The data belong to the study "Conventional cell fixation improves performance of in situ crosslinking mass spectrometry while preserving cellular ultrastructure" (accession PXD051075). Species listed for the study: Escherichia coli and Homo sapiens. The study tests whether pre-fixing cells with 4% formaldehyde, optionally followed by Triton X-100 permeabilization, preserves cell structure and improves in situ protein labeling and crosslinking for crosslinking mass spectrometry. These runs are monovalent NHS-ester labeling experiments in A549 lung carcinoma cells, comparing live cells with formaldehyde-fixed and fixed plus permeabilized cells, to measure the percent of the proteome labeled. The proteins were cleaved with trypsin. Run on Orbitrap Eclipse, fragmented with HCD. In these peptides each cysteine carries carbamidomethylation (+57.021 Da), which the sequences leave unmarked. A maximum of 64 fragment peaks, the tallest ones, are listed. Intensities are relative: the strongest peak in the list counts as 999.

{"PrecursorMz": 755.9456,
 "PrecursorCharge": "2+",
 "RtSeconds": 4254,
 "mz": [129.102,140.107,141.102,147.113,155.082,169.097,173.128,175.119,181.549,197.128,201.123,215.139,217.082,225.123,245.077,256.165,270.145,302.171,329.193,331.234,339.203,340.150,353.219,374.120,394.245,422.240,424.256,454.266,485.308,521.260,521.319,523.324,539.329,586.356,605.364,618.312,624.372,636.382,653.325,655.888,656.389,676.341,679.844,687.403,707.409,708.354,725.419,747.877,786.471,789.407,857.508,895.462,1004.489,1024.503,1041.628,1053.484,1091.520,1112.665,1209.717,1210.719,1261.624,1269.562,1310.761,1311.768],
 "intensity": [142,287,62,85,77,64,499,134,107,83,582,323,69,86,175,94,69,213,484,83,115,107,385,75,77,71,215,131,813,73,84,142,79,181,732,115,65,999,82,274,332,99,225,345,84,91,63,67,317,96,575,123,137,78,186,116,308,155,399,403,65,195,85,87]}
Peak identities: 129.10 (y1-H2O+), 141.10 (int. PA-CO), 147.11 (y1+), 155.08 (int. PG), 169.10 (int. PA), 173.13 (a2+), 201.12 (b2+), 256.17 (int. AK[Propionyl]), 270.15 (int. TPA), 302.17 (b3+), 331.23 (y2+), 339.20 (int. PGK[Propionyl]), 353.22 (int. PAK[Propionyl]), 424.26 (int. PAK[Propionyl]A), 454.27 (b9-H2O++), 485.31 (y4+), 521.32 (y9++), 523.32 (int. PAK[Propionyl]AV), 586.36 (y5+), 605.36 (y11++), 624.37 (int. PAK[Propionyl]AVT), 655.89 (y12++), 656.39 (y12++ M+1), 687.40 (y6+), 707.41 (b7-H2O+), 725.42 (b7+), 786.47 (y7+), 857.51 (y8+), 1041.63 (y9+), 1112.67 (y10+), 1209.72 (y11+), 1210.72 (y11+ M+1), 1310.76 (y12+), 1311.77 (y12+ M+1)
Top candidate: TVTPAK[Propionyl]AVTTPGK[Propionyl]K
Confidence: strong, 90%
Other candidates: nothing close
Elemental formula: C68H119N17O21
Theoretical neutral mass: 1509.8766 Da
Precursor error: +0.0 ppm
Bond coverage: 11 of 13
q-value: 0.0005
From protein: Nucleolin (NCL, P19338)
Residues: 97-110
Measured neutral mass: 1509.877 Da
Order taken from the database: T1-V2, P11-G12